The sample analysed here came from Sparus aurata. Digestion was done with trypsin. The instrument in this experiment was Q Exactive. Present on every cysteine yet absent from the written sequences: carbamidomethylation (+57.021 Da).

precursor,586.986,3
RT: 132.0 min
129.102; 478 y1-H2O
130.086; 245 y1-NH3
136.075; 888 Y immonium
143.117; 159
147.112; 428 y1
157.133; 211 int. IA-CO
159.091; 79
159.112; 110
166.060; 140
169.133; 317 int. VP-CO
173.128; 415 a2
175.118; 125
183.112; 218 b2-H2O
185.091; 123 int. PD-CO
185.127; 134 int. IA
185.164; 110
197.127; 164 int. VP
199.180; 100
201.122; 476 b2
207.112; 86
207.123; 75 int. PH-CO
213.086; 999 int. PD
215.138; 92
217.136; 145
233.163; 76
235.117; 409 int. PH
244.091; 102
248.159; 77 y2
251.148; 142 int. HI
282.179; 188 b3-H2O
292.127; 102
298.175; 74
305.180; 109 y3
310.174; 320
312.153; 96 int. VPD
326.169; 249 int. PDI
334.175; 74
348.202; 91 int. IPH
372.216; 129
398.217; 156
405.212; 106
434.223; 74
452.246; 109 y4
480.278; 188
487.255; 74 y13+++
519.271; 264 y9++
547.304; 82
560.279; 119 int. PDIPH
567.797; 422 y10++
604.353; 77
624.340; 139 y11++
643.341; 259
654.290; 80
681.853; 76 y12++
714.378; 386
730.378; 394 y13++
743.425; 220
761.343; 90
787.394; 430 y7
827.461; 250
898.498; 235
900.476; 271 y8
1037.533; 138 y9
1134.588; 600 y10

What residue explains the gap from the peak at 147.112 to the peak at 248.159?
Difference 101.047, in line with threonine (T) (residue mass 101.048).

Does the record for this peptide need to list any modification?
No modification to report.

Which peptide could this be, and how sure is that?
LSVPDIPHIATYFGTK [0.99]